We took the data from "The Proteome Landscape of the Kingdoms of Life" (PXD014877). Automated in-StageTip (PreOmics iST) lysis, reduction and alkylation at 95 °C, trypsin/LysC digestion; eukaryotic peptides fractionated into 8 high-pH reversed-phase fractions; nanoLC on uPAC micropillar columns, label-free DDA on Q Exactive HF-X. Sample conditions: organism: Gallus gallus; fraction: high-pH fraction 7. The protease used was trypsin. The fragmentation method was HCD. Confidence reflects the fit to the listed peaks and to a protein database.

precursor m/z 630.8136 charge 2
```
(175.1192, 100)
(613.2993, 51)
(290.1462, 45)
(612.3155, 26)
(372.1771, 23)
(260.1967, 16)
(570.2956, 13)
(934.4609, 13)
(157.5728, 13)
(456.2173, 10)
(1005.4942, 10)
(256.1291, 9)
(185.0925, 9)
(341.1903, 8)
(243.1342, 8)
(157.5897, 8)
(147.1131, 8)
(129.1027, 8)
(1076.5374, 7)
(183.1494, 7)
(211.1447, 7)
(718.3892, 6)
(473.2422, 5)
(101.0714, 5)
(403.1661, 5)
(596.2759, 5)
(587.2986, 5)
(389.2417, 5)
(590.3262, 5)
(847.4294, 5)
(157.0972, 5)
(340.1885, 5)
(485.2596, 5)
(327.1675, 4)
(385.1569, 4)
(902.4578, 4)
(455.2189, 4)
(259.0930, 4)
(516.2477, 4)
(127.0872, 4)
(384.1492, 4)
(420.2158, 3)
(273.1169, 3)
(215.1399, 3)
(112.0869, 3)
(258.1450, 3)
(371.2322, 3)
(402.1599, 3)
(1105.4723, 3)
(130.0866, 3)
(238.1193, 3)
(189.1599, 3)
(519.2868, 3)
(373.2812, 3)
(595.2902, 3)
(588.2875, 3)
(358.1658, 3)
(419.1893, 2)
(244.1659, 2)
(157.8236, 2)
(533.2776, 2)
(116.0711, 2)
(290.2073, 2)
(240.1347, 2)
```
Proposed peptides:
1. SPAASEQAVSASR (prob. 99%)
Theoretical neutral mass: 1259.6106 Da
Matched intensity: 36%
From protein: Histone-lysine N-methyltransferase (KMT2A, A0A8V0ZWT3)
Position in protein: 2206-2218
Species: Gallus gallus
Fragment assignments:
- immonium Q, 101.0714
- immonium R-NH3, 112.0869
- a2, 157.0972
- y1, 175.1192
- b2, 185.0925
- b3-H2O, 238.1193
- int(PAA), 240.1347
- b3, 256.1291
- int(AVS), 258.1450
- b4, 327.1675
- y5, 519.2868
- y12++, 587.2986
- y6, 590.3262
- y7, 718.3892
- y8, 847.4294
- y9, 934.4609
- y10, 1005.4942
- y11, 1076.5374